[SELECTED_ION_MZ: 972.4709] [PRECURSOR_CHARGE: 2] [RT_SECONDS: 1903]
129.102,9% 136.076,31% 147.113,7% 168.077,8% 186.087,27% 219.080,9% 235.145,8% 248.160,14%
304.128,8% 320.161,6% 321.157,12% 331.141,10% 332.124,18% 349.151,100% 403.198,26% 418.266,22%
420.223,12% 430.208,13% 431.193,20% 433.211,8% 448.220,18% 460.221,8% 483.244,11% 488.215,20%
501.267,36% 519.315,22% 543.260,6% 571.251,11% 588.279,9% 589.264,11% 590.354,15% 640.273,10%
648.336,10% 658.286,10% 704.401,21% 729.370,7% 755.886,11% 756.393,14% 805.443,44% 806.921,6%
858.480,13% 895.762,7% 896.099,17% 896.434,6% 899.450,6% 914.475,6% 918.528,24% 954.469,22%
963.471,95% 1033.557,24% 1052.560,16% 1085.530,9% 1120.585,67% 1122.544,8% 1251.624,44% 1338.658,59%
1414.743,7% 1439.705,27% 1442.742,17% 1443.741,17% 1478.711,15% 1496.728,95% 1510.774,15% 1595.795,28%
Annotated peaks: b3 349.151, y15 1496.728, prec-H2O^2 963.471, y11 1120.585, y13 1338.658, y8 805.443, y12 1251.624, Imm-Y 136.076, y16 1595.795, y14 1439.705, b2 186.087, y10 1033.557, y9 918.528, y5 519.315, y4 418.266, y7 704.401, b5-NH3 488.215, b4-NH3 431.193, b4 448.220, b3-NH3 332.124, y6 590.354, y15-H2O 1478.711, y2 248.160, b4-H2O 430.208, a4 420.223, a3 321.157, b6-NH3 589.264, b3-H2O 331.141, b6-H2O 588.279, y1-H2O 129.102, int(SM) 219.080, b2-H2O 168.077, y1 147.113, int(GYV) 320.161
Top candidate: QGYVGTSMSDITNATGLTK (99%)
PTMs: none | Molecular formula: C81H134N22O31S | Calculated mass: 1942.9306 Da | Share of listed intensity explained: 73% | Organism: Cellulophaga lytica | Residues the ladder does not order: Q1-G2, G16-L17

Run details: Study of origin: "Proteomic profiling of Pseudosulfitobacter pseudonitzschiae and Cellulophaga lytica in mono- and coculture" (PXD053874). Species in the dataset: Cellulophaga lytica and Pseudosulfitobacter pseudonitzschiae. Conditions of this sample: material: cells from agar colonies; medium: RMAR agar (1.2% agar). Cleaved with trypsin. The measurements used Orbitrap Exploris 480 as the mass spectrometer and HCD for fragmentation.